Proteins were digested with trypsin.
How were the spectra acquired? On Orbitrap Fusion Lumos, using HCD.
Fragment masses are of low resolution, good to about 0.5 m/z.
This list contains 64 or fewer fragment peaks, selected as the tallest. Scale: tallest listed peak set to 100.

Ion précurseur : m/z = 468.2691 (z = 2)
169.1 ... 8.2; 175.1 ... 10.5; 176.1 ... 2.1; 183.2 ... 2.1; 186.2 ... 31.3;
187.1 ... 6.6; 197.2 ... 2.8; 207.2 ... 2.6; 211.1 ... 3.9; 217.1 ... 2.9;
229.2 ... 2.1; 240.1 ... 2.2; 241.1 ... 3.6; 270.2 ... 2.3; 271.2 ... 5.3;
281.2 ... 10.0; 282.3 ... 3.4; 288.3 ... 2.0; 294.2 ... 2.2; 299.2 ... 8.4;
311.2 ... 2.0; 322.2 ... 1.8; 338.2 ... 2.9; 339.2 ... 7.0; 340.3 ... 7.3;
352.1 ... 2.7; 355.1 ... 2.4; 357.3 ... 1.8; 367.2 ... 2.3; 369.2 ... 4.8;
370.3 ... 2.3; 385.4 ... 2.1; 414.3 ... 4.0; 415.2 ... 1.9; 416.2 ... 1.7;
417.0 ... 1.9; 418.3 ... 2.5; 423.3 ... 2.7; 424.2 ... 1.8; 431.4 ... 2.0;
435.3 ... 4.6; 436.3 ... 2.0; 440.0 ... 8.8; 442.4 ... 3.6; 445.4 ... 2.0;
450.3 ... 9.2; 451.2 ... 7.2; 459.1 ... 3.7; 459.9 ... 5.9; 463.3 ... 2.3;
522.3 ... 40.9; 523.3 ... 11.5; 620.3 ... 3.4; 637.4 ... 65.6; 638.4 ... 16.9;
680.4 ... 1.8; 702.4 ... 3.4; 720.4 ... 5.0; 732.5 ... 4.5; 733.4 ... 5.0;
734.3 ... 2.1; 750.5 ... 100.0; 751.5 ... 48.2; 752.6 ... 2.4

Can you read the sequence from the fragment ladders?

Given a precursor m/z of 468.2691 and a charge of 2+, the neutral mass equals 934.524 Da.

Starting from water plus a proton (19.018), the y series reads from the C-terminus:
y1 175.1: +156.1 = R
y2 288.3: +113.2 = L/I
y3 435.3: +147.0 = F
y4 522.3: +87.0 = S
y5 637.4: +115.1 = D
y6 750.5: +113.1 = L/I
Spacing between the final y ion and MH+: 185.0 = a gap, perhaps A + N, or G + K/Q

Take a proton (1.007) as the start and read the b series from the N-terminus:
b2 186.2: +185.2 = a gap, perhaps A + N, or G + K/Q
b3 299.2: +113.0 = L/I
b4 414.3: +115.1 = D

What the steps support is <gap 185.2>LDSFLR; they leave the rest open. Leu and Ile weigh the same, so both are written L.

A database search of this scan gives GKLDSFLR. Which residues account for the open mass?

GK accounts for the 185.2 gap (calc. 185.116).
The peptide's calculated mass is 934.524 Da.

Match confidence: high, 99%
Fragment matches:
mz,ion
169.1,b2-NH3
175.1,y1
186.2,b2
281.2,b3-H2O
288.3,y2
299.2,b3
414.3,b4
418.3,y3-NH3
435.3,y3
440.0,y7++
522.3,y4
523.3,y4 iso1
637.4,y5
638.4,y5 iso1
732.5,y6-H2O
750.5,y6
751.5,y6 iso1